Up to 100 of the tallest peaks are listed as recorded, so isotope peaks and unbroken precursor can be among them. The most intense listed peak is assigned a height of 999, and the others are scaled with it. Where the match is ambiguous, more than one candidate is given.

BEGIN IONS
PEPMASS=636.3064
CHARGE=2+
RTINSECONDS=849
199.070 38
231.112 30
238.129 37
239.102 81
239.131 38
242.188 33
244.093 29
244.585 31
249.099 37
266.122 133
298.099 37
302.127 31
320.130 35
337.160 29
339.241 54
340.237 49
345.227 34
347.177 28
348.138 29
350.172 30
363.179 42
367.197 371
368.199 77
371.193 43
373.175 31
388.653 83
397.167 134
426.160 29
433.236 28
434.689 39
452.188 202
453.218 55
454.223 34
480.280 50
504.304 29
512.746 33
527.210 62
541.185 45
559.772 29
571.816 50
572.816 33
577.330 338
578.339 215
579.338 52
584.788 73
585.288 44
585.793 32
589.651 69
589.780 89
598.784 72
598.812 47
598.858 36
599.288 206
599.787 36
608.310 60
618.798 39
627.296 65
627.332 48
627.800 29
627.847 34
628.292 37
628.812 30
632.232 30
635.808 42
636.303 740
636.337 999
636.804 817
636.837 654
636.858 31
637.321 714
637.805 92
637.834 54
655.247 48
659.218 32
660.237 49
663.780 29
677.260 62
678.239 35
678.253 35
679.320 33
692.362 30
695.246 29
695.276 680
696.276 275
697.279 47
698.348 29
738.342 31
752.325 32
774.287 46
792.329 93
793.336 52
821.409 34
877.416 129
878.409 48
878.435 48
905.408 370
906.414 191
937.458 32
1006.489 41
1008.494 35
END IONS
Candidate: HQADQDPIKYG (firm)
Modifications: none
Formula: C55H82N16O19
Mass error: +3.2 ppm
Intensity explained: 53%
Species: Cicer arietinum
Cleavage: one end was not made by the enzyme
Peak annotations: 636.80 precursor++ iso1, 636.30 precursor++, 695.28 b6, 367.20 y3, 905.41 b8, 577.33 y5, 696.28 b6 iso1, 578.34 y5 iso1, 452.19 b4, 906.41 b8 iso1, 266.12 b2, 877.42 a8, 792.33 b7, 589.78 b10-H2O++, 239.10 y2, 368.20 y3 iso1, 598.78 b10++, 627.30 precursor-H2O++, 677.26 b6-H2O, 453.22 b8++, 339.24 internal PIK, 579.34 y5 iso2, 793.34 b7 iso1, 480.28 y4, 697.28 b6 iso2, 1006.49 y9, 238.13 a2, 249.10 b2-NH3, 320.13 b3-NH3, 678.25 b6-NH3, 242.19 internal IK, 692.36 y6, 350.17 y3-NH3, 244.09 internal DQ, 337.16 b3, 348.14 b6++, 627.80 precursor-H2O++ iso1

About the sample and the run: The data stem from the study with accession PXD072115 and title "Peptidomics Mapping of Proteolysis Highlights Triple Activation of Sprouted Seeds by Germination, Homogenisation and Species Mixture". Analysis was carried out on timsTOF Pro.